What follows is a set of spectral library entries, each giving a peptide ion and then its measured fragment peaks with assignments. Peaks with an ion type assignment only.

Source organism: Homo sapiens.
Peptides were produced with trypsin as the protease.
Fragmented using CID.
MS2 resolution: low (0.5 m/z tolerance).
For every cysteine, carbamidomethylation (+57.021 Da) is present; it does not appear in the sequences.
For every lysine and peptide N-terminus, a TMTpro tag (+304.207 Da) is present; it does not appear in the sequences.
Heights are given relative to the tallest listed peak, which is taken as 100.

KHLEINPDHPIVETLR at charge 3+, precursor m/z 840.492
x:389.41; ab:9; id:y3
x:494.52; ab:15; id:b3++
x:559.05; ab:32; id:b4++
x:615.55; ab:23; id:b5++
x:672.52; ab:82; id:b6++
x:721.06; ab:8; id:b7++
x:769.64; ab:11; id:b8-H2O++
x:778.76; ab:100; id:b8++
x:827.70; ab:36; id:y7
x:828.80; ab:13; id:y7 isotope
x:964.74; ab:76; id:y8
x:965.73; ab:10; id:y8 isotope
x:1001.88; ab:8; id:b12++
x:1176.91; ab:35; id:y10
x:1177.89; ab:8; id:y10 isotope
x:1291.05; ab:12; id:y11
Probability: 0.99

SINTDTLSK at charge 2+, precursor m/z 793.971
x:392.39; ab:15; id:b1
x:451.39; ab:40; id:y1
x:505.39; ab:18; id:b2
x:538.44; ab:62; id:y2
x:619.46; ab:22; id:b3
x:651.48; ab:23; id:y3
x:720.56; ab:17; id:b4
x:752.60; ab:100; id:y4
x:785.25; ab:96; id:precursor-H2O++
x:835.58; ab:96; id:b5
x:836.58; ab:19; id:b5 isotope
x:867.65; ab:29; id:y5
x:936.71; ab:26; id:b6
x:968.72; ab:29; id:y6
x:1031.73; ab:14; id:b7-H2O
x:1049.80; ab:37; id:b7
x:1082.75; ab:33; id:y7
x:1136.70; ab:20; id:b8
x:1195.83; ab:24; id:y8
Probability: 0.99